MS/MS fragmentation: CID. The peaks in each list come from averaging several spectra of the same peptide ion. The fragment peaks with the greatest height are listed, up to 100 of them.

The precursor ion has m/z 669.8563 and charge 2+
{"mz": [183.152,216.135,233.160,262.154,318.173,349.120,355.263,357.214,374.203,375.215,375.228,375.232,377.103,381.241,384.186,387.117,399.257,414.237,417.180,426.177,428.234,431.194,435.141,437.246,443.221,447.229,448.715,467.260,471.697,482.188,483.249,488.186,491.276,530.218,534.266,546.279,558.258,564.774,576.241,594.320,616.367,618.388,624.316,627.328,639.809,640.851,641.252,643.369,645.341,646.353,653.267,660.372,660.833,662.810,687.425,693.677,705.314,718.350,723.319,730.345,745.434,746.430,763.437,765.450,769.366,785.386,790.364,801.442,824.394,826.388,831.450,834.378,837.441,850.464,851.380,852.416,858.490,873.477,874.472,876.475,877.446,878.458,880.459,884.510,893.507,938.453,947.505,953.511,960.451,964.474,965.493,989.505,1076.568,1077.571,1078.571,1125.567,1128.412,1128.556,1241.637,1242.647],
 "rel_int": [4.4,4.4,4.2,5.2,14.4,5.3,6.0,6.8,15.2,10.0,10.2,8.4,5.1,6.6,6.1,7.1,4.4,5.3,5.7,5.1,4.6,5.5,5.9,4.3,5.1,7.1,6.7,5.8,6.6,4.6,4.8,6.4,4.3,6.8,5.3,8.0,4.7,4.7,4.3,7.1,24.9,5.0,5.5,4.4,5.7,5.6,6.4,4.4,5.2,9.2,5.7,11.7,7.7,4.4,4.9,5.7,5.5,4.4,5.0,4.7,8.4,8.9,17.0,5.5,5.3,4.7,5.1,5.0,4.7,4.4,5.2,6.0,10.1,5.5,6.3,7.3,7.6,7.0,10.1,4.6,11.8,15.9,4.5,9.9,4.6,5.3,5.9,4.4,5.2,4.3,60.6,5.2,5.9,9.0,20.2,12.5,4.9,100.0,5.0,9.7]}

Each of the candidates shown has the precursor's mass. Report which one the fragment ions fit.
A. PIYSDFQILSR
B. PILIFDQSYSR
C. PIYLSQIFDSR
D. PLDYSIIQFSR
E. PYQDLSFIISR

Select A (PIYSDFQILSR).

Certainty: 99%
Interpreted peaks:
mz,ion
262.154,y2
375.232,y3
616.367,y5
763.437,y6
878.458,y7
965.493,y8
483.249,y8++
1128.556,y9
564.774,y9++
1241.637,y10
374.203,b3
723.319,b6
851.380,b7
964.474,b8
1077.571,b9
357.214,y3-H2O
745.434,y6-H2O
746.430,y6-NH3
947.505,y8-H2O
443.221,b4-H2O
558.258,b5-H2O
705.314,b6-H2O
834.378,b7-NH3
183.152,a2
660.833,precursor-H2O++